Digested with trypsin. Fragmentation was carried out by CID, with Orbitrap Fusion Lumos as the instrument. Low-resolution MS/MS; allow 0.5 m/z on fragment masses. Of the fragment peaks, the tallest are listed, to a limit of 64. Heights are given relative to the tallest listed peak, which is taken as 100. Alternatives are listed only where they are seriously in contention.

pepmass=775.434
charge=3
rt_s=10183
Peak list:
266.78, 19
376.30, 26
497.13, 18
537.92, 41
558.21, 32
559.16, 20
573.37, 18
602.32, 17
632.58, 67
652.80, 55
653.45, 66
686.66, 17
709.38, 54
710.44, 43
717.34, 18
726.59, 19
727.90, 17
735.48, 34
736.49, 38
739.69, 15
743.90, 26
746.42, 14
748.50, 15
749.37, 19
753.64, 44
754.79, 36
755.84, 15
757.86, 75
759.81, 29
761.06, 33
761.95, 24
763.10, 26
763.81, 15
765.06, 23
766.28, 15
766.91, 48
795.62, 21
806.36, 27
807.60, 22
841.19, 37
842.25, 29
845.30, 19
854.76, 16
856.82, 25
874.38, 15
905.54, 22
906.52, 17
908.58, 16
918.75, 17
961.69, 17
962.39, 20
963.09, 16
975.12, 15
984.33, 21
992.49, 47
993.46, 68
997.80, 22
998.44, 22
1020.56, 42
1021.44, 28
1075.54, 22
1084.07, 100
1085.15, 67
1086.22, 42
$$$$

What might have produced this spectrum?
[TMT6plex]-TASFVAVDTELSGLGDRK[TMT6plex]
ID confidence: secure
Not ruled out: none

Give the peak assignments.
| m/z | ion |
|---|---|
| 652.80 | y10 2+ |
| 1020.56 | b8 |
| 537.92 | y8 2+ |
| 735.48 | b5 |
| 759.81 | y12 2+ |
| 1021.44 | b8 isotope |
| 806.36 | b6 |
| 376.30 | y1 |
| 905.54 | b7 |
| 997.80 | y17 2+ |
| 795.62 | y13 2+ |
| 962.39 | y16 2+ |
| 266.78 | y2 2+ |
| 845.30 | y14 2+ |
| 602.32 | y9 2+ |
| 918.75 | y15 2+ |
| 961.69 | y7 |
| 906.52 | b7 isotope |
| 975.12 | b17 2+ |
| 874.38 | y6 |